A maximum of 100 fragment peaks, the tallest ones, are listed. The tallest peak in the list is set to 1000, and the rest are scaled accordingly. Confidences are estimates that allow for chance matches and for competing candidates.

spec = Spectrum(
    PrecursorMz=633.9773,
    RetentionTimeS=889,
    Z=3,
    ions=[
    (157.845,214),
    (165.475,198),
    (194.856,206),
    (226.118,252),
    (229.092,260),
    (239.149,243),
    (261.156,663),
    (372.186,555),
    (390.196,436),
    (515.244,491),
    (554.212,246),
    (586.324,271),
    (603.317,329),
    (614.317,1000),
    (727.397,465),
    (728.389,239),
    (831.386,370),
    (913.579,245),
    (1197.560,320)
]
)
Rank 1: KQEEVINNNNNNVENK
Match confidence: 90%
Modifications: none
Molecular formula: C76H126N26O31
Calculated mass: 1898.9082 Da
Precursor error: +1.0 ppm
Marked peaks:
261.156	y2
390.196	y3
603.317	y5
831.386	y7
515.244	b4
614.317	b5
727.397	b6
372.186	y3-H2O
239.149	b2-H2O
229.092	NN internal

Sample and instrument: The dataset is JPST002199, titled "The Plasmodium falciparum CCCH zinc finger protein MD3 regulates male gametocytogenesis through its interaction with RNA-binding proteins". BioID proximity labelling in gametocytes, streptavidin enrichment of biotinylated proteins, then LC-MS/MS proteomics. Sample details: organism: Plasmodium falciparum. For digestion, trypsin was used. Fragmentation: HCD.